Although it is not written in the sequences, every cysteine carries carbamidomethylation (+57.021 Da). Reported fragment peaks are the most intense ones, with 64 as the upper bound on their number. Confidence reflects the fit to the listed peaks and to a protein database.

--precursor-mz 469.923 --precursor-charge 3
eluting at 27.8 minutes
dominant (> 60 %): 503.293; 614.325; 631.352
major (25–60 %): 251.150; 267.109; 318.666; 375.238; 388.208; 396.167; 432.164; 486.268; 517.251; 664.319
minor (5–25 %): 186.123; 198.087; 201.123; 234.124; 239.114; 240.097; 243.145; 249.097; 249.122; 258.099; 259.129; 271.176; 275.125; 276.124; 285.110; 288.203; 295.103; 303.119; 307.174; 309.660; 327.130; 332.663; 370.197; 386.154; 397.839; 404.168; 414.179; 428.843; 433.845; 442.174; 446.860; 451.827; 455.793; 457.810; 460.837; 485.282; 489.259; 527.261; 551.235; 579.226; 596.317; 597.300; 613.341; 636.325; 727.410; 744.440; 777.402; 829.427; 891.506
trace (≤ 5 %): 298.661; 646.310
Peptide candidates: {"LHHEFLQQSLR": "very high"}
Modified residues: none | Chemical formula: C63H98N20O17 | Calculated monoisotopic mass: 1406.7419 Da | From protein: Mediator of RNA polymerase II transcription subunit 23 (MED23, Q9ULK4) | Position in protein: 453-463 | Protein's organism: Homo sapiens | Order not fixed by the main ion series: L1-H2, L10-R11
Labelled peaks: [(503.293, "y4"), (614.325, "y5-NH3"), (631.352, "y5"), (664.319, "b5"), (375.238, "y3"), (517.251, "b4"), (388.208, "b3"), (267.109, "int HE"), (486.268, "y4-NH3"), (396.167, "int HEF-H2O"), (251.150, "b2"), (275.125, "int HH"), (332.663, "b5²⁺"), (414.179, "int HEF"), (636.325, "a5"), (485.282, "y4-H2O"), (370.197, "b3-H2O"), (307.174, "y5-H2O²⁺"), (777.402, "b6"), (288.203, "y2"), (239.114, "int HE-CO"), (271.176, "y2-NH3"), (744.440, "y6"), (551.235, "int HHEF"), (249.097, "int HE-H2O"), (404.168, "int HHE"), (201.123, "int SL"), (259.129, "b4²⁺"), (613.341, "y5-H2O"), (386.154, "int HHE-H2O"), (527.261, "int HEFL"), (489.259, "a4"), (891.506, "y7"), (243.145, "y4-H2O²⁺"), (727.410, "y6-NH3"), (646.310, "b5-H2O")]

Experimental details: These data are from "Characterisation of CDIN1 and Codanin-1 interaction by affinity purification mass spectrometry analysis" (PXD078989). The material is from Homo sapiens. Sample conditions: strain: HUDEP-2. Proteolysis was carried out with trypsin. MS instrument: Q Exactive | fragmentation: HCD.